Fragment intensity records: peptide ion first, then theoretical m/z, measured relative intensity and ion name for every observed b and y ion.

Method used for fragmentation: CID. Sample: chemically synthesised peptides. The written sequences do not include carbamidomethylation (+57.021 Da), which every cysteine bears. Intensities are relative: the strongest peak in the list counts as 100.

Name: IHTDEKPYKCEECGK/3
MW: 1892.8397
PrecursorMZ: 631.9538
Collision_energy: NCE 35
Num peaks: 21
234.12 5 b4++
251.15 23 b2+
352.20 2 b3+
364.16 5 y3+
467.22 3 b4+
493.21 3 y4+
556.79 3 b9++
585.75 10 y9++
596.27 9 b5+
622.25 12 y5+
649.80 14 y10++
714.32 18 y11++
724.36 2 b6+
765.85 3 b12++
771.83 16 y12++
782.28 8 y6+
822.36 100 y13++
874.37 4 b14++
890.89 3 y14++
910.38 2 y7+
1170.49 4 y9+

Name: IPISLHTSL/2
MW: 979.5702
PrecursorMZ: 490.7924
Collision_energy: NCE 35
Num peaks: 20
211.14 6 b2+
219.13 13 y2+
285.67 1 y5++
320.18 3 y3+
324.23 4 b3+
329.18 1 y6++
331.21 1 b6++
381.73 4 b7++
385.72 3 y7++
411.26 30 b4+
425.25 100 b8++
434.25 67 y8++
457.24 3 y4+
570.32 1 y5+
657.36 10 y6+
661.40 5 b6+
762.45 5 b7+
770.44 12 y7+
849.48 11 b8+
867.49 9 y8+

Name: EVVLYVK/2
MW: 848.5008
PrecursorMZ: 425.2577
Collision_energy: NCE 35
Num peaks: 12
147.11 11 y1+
229.12 6 b2+
246.18 63 y2+
311.20 20 y5++
360.74 1 y6++
409.24 100 y3+
441.27 2 b4+
522.33 43 y4+
604.33 22 b5+
621.40 20 y5+
703.40 32 b6+
720.47 2 y6+

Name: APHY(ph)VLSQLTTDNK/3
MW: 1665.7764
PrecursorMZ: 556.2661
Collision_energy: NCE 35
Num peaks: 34
169.10 1 b2+
239.12 2 y4++
261.16 17 y2+
275.10 1 b4++
289.64 3 y5++
306.16 1 b3+
324.63 2 b5++
346.18 12 y6++
376.18 9 y3+
381.17 9 b6++
410.21 18 y7++
424.69 8 b7++
453.73 14 y8++
477.23 41 y4+
488.72 60 b8++
510.27 20 y9++
545.26 76 b9++
549.19 1 b4+
578.28 100 y5+
595.78 28 b10++
646.31 6 b11++
648.25 9 b5+
681.32 4 y11++
691.36 55 y6+
703.82 11 b12++
749.85 3 y12++
760.84 4 b13++
761.34 31 b6+
798.38 2 y13++
819.42 5 y7+
848.37 10 b7+
906.45 3 y8+
976.43 14 b8+
1089.51 1 b9+

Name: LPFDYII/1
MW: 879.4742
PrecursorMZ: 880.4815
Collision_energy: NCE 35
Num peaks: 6
358.21 3 b3+
473.24 18 b4+
523.28 12 y4+
636.30 70 b5+
749.39 100 b6+
767.40 8 y6+

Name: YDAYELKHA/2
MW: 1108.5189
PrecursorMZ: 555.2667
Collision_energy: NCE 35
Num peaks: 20
227.11 18 y2+
234.65 1 y4++
279.10 41 b2+
299.17 1 y5++
350.13 21 b3+
355.21 7 y3+
380.70 7 y6++
416.22 100 y7++
442.21 3 b7++
468.29 17 y4+
473.74 23 y8++
510.74 14 b8++
513.20 6 b4+
597.34 28 y5+
642.24 4 b5+
755.32 6 b6+
760.40 24 y6+
831.44 33 y7+
883.42 2 b7+
946.46 6 y8+

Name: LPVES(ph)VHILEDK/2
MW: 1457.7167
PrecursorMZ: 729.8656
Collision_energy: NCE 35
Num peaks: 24
211.14 3 b2+
262.14 21 y2+
310.21 5 b3+
391.18 11 y3+
439.26 9 b4+
478.24 2 b8++
504.27 34 y4+
510.74 2 y8++
599.30 10 b10++
617.35 24 y5+
624.80 100 y10++
656.81 9 b11++
673.32 60 y11++
705.32 7 b6+
754.41 37 y6+
842.38 9 b7+
853.48 10 y7+
955.46 22 b8+
1020.48 12 y8+
1068.55 11 b9+
1149.52 8 y9+
1197.59 17 b10+
1248.59 10 y10+
1312.62 8 b11+

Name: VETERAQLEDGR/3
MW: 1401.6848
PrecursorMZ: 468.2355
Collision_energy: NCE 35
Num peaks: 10
229.12 11 b2+
232.14 6 y2+
347.17 1 y3+
407.71 2 b7++
476.21 2 y4+
537.27 4 y9++
586.28 4 b10++
587.79 100 y10++
589.29 4 y5+
652.32 11 y11++

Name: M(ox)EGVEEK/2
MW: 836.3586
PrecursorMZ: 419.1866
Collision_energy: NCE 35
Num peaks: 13
147.11 20 y1+
252.64 6 y4++
276.16 77 y2+
277.09 34 b2+
334.11 9 b3+
345.67 11 y6++
405.20 63 y3+
433.18 11 b4+
504.27 34 y4+
561.29 100 y5+
562.22 71 b5+
690.33 23 y6+
691.26 17 b6+

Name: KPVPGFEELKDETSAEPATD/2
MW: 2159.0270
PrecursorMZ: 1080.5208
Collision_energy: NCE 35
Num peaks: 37
325.22 6 b3+
403.18 43 y4+
532.22 5 y5+
563.32 1 b10++
603.26 2 y6+
626.37 3 b6+
690.29 3 y7+
735.88 2 b13++
755.41 8 b7+
779.39 3 b14++
791.34 4 y8+
814.91 6 b15++
879.43 46 b16++
884.45 15 b8+
918.41 13 y17++
920.38 7 y9+
927.96 10 b17++
963.48 32 b18++
967.95 14 y18++
997.54 17 b9+
1014.00 59 b19++
1016.47 15 y19++
1035.41 3 y10+
1125.63 18 b10+
1163.51 9 y11+
1240.66 19 b11+
1276.59 9 y12+
1369.70 12 b12+
1405.63 6 y13+
1470.75 11 b13+
1534.68 3 y14+
1557.78 8 b14+
1628.82 20 b15+
1738.77 2 y16+
1757.86 100 b16+
1835.82 37 y17+
1934.89 3 y18+

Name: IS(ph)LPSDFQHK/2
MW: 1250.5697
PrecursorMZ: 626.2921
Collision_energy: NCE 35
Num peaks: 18
281.09 9 b2+
284.17 7 y2+
394.17 10 b3+
412.23 2 y3+
429.71 15 y7++
486.25 33 y8++
491.23 2 b4+
553.24 2 b9++
559.30 53 y4+
569.75 19 y9++
674.33 3 y5+
693.29 15 b6+
761.36 3 y6+
840.35 12 b7+
858.41 100 y7+
968.41 1 b8+
971.49 19 y8+
1105.47 5 b9+

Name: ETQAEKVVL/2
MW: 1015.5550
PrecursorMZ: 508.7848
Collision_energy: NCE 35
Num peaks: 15
231.10 22 b2+
329.71 6 y6++
330.24 3 y3+
359.16 4 b3+
393.74 30 y7++
430.19 5 b4+
443.24 100 b8++
444.26 2 y8++
458.33 7 y4+
559.24 10 b5+
587.38 5 y5+
658.41 9 y6+
687.33 5 b6+
786.47 64 y7+
885.47 44 b8+